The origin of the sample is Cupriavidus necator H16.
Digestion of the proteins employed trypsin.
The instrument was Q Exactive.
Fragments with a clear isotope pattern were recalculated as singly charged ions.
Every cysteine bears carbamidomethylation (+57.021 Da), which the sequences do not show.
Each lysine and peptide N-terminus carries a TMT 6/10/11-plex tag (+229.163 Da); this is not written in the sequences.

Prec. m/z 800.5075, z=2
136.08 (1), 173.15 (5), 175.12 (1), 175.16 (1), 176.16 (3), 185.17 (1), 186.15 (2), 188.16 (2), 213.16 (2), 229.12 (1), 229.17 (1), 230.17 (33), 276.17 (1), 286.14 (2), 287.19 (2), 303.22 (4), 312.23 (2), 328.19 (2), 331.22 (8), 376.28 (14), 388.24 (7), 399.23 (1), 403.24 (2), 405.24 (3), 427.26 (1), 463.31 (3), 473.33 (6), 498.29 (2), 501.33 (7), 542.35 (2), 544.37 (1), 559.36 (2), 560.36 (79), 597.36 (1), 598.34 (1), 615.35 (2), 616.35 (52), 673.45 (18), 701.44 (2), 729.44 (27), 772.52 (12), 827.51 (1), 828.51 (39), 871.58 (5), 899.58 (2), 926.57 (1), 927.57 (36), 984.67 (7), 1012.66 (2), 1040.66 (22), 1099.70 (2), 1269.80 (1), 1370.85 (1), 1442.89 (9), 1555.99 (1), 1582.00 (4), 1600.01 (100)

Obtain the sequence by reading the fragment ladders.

Precursor m/z 800.5075, charge 2+, neutral mass 1599.000 Da.

y series, C-terminal residue first, counted from water plus a proton (19.018):
y1 376.28: +357.26 = K(+229.16)
y2 463.31: +87.03 = S
y3 560.36: +97.05 = P
y4 673.45: +113.09 = L/I
y5 772.52: +99.07 = V
y6 871.58: +99.06 = V
y7 984.67: +113.09 = L/I
y8 1099.70: +115.03 = D
y10 1269.80: +170.10 = a gap that may be A + V, or G + L/I (this step gives no order)
The whole peptide (MH+) lies 330.21 above the last y ion, matching T with the terminal +229.16

b series, N-terminal residue first, counted from a proton (1.007):
b1 331.22: +330.21 = T with the terminal +229.16
b2 388.24: +57.02 = G
b3 501.33: +113.09 = L/I
b4 616.35: +115.02 = D
b5 729.44: +113.09 = L/I
b6 828.51: +99.07 = V
b7 927.57: +99.06 = V
b8 1040.66: +113.09 = L/I
Remainder from the last b ion to MH+ minus water: 541.34 = an unresolved gap

The peptide matched here is TGLDLVVIPSK; its mass is calculated as 1599.001 Da. The masses do not tell L from I, so that choice is not read from the ladders.

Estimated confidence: 99%
Matched peaks:
376.28,y1 +K
463.31,y2 +S
560.36,y3 +P
673.45,y4 +I
772.52,y5 +V
871.58,y6 +V
984.67,y7 +L
1099.70,y8 +D
1269.80,y10 +GL
331.22,b1 +T
388.24,b2 +G
501.33,b3 +L
616.35,b4 +D
729.44,b5 +L
828.51,b6 +V
927.57,b7 +V
1040.66,b8 +I
542.35,y3-H2O
598.34,b4-H2O
303.22,a1
473.33,a3
701.44,a5
899.58,a7
1012.66,a8
1600.01,prec
185.17,internal LV-CO
213.16,internal LV
229.12,internal LD
286.14,internal GLD
312.23,internal LVV
328.19,internal DLV
399.23,internal GLDL
427.26,internal DLVV
230.17,whole tag